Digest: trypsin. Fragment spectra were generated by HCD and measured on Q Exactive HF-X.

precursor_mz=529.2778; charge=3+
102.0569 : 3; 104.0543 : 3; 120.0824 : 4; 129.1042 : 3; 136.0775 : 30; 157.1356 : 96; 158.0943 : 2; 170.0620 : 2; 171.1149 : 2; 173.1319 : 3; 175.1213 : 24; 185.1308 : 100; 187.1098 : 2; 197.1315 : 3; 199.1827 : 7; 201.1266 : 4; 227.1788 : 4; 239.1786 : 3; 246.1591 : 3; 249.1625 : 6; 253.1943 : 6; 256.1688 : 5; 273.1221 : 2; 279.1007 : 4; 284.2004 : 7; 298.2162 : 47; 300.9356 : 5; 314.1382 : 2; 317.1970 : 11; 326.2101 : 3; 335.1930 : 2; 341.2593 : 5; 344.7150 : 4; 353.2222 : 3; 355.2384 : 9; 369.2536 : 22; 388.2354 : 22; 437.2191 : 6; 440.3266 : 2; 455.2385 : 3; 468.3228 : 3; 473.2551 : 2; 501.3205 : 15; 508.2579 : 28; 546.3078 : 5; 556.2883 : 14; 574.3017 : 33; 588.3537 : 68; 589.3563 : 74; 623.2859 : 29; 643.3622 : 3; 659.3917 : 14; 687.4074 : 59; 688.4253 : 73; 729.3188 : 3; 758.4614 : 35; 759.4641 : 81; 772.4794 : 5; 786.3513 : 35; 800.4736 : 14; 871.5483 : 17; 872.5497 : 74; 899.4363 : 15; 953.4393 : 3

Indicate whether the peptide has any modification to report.
No reportable modification.

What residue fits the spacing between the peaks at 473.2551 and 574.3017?
A residue mass of 101.0477, that of threonine (T), matches the observed gap of 101.0466.

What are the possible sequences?
RGTASTILYDAFDR
Assignment confidence: confident
Runners-up: none in contention

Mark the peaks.
- 120.08: F immonium
- 136.08: Y immonium
- 158.09: b3^2+
- 175.12: y1
- 273.12: y2-NH3
- 335.19: b7-H2O^2+
- 437.22: y3
- 455.24: b5-H2O
- 473.26: b5
- 508.26: y4
- 546.31: a6
- 556.29: b6-H2O
- 574.30: b6
- 623.29: y5
- 772.48: a8
- 786.35: y6
- 800.47: b8
- 899.44: y7

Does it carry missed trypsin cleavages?
1, namely after R1.